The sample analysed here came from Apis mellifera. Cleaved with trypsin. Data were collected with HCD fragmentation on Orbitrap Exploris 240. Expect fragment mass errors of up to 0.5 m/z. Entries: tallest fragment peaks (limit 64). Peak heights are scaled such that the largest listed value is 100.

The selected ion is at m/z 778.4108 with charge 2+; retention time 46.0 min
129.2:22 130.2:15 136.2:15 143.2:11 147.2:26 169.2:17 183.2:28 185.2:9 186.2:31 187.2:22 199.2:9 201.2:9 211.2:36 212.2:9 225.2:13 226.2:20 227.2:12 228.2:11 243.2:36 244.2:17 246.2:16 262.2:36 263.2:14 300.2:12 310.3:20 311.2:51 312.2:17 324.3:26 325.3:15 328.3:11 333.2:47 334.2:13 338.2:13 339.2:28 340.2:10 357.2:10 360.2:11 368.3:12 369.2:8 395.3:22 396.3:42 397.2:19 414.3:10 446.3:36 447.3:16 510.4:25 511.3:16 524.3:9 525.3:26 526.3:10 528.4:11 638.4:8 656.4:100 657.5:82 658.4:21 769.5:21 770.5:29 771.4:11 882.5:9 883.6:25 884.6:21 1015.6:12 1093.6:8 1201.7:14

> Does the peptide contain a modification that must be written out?
No, none.

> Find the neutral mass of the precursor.
First m/z − 1.00728, then × 2: 1554.807 Da.

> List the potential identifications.
- QGGLGEMNIPLLADK | firm, 99%

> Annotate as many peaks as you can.
ion	m/z
y1-H2O	129.2
y1	147.2
b2-NH3	169.2
b2	186.2
b3-H2O	225.2
b3-NH3	226.2
b3	243.2
y2	262.2
a4	328.3
y3	333.2
b4-H2O	338.2
b4-NH3	339.2
b5-H2O	395.3
b5-NH3	396.3
y4	446.3
b6-H2O	524.3
b6-NH3	525.3
b6-NH3 isotope	526.3
y6-H2O	638.4
y6	656.4
b9-H2O	882.5
y8	883.6
b11-NH3	1093.6

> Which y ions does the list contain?
y1, y2, y3, y4, y6 and y8.